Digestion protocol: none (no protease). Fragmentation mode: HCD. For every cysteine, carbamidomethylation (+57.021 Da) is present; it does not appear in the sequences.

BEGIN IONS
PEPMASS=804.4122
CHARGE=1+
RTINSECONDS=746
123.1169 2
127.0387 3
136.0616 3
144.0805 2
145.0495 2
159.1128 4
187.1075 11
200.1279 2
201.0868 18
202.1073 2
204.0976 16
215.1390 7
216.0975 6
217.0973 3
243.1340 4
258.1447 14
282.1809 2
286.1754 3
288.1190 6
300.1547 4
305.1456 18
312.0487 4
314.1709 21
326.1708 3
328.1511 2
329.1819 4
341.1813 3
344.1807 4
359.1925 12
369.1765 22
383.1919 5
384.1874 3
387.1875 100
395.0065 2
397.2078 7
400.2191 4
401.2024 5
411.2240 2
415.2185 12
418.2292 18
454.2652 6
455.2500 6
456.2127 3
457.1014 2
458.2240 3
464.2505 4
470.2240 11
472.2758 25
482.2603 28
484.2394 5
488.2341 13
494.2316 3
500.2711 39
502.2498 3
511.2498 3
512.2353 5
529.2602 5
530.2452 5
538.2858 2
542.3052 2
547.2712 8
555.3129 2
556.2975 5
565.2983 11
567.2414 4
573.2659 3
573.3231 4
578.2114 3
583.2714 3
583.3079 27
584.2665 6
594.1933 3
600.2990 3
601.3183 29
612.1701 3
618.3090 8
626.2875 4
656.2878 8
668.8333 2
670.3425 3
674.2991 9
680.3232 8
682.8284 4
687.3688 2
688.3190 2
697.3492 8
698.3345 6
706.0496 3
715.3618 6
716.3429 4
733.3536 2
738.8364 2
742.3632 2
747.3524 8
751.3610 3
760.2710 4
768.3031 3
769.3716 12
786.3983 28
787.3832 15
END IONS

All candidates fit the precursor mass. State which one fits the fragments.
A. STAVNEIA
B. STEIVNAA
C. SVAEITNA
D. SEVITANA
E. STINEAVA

C fits best.

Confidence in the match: 99%
Peak identities:
- 387.1875: b4
- 500.2711: b5
- 601.3183: b6
- 482.2603: b5-H2O
- 786.3983: precursor-H2O
- 583.3079: b6-H2O
- 472.2758: a5
- 369.1765: b4-H2O
- 314.1709: int AEI
- 418.2292: y4
- 201.0868: int AE
- 305.1456: y3
- 204.0976: y2
- 787.3832: precursor-NH3
- 258.1447: b3
- 359.1925: a4
- 415.2185: int AEIT
- 187.1075: b2
- 618.3090: y6
- 697.3492: b7-H2O
- 547.2712: y5
- 215.1390: int IT
- 698.3345: b7-NH3
- 715.3618: b7
- 216.0975: int TN
- 401.2024: y4-NH3
- 530.2452: y5-NH3
- 529.2602: y5-H2O
- 329.1819: int ITN
- 573.3231: a6
- 344.1807: int EIT
- 243.1340: int EI
- 400.2191: y4-H2O
- 159.1128: a2
- 300.1547: int VAE
- 458.2240: int EITN
- 326.1708: int EIT-H2O
- 600.2990: y6-H2O
- 687.3688: a7